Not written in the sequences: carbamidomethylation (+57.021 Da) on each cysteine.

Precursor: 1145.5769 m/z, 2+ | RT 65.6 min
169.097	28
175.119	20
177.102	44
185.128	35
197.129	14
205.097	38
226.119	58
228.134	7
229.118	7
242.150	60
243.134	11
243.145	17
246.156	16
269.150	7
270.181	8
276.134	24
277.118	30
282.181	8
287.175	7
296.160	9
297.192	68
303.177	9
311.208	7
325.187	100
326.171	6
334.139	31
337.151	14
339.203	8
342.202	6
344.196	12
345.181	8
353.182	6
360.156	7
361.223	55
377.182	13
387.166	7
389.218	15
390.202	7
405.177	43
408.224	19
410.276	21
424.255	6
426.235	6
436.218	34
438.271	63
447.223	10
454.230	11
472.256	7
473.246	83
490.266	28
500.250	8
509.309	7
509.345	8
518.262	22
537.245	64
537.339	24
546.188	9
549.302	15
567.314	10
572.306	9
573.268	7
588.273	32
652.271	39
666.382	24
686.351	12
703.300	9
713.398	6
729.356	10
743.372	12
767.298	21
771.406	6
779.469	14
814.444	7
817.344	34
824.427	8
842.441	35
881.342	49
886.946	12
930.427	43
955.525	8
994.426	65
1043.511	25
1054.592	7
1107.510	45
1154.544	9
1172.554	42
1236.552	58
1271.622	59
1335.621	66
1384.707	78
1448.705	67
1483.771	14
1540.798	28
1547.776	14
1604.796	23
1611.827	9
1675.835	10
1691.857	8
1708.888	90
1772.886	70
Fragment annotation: 175.12 [y1] | 246.16 [y2] | 537.25 [y5] | 652.27 [y6] | 767.30 [y7] | 881.34 [y8] | 994.43 [y9] | 1107.51 [y10] | 1236.55 [y11] | 1335.62 [y12] | 1448.71 [y13] | 1547.78 [y14] | 1604.80 [y15] | 1675.84 [y16] | 1772.89 [y17] | 886.95 [y17²⁺] | 185.13 [b2] | 242.15 [b3] | 389.22 [b4] | 518.26 [b5] | 686.35 [b7] | 743.37 [b8] | 842.44 [b9] | 955.53 [b10] | 1054.59 [b11] | 473.25 [y5-CH4SO] | 588.27 [y6-CH4SO] | 703.30 [y7-CH4SO] | 817.34 [y8-CH4SO] | 930.43 [y9-CH4SO] | 1043.51 [y10-CH4SO] | 1172.55 [y11-CH4SO] | 1271.62 [y12-CH4SO] | 1384.71 [y13-CH4SO] | 1483.77 [y14-CH4SO] | 1540.80 [y15-CH4SO] | 1611.83 [y16-CH4SO] | 1708.89 [y17-CH4SO] | 500.25 [b5-H2O] | 824.43 [b9-H2O] | 361.22 [a4] | 490.27 [a5] | 814.44 [a9] | 226.12 [int(PAG)] | 228.13 [int(AGV)] | 270.18 [int(GVI)] | 276.13 [int(AGF)] | 325.19 [int(PAGV)] | 334.14 [int(GFE)] | 342.20 [int(IVE)] | 405.18 [int(AGFE)] | 438.27 [int(PAGVI)] | 537.34 [int(PAGVIV)]
Top candidate: LAGFEPAGVIVEILNDDGSM[Oxidation]AR
Assignment confidence: high, 99%
Competing matches: none in contention
Modifications: oxidation on M20
Chemical formula: C99H160N26O34S
Backbone bonds with an ion: 18 of 21
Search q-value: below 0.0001
From protein: 3,4-dihydroxy-2-butanone 4-phosphate synthase (ribBA, B6EI98)
Position in protein: 153-174
Neutral mass: 2289.139 Da

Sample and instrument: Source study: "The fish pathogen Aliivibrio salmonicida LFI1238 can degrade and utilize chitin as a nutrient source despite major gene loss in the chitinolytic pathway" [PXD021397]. The sample originates from Aliivibrio salmonicida LFI1238. Experimental condition: strain: LFI1238; medium: minimal medium with 1% beta-chitin as sole carbon source; time: mid-exponential phase. enzyme=trypsin. Setup: Q Exactive, HCD.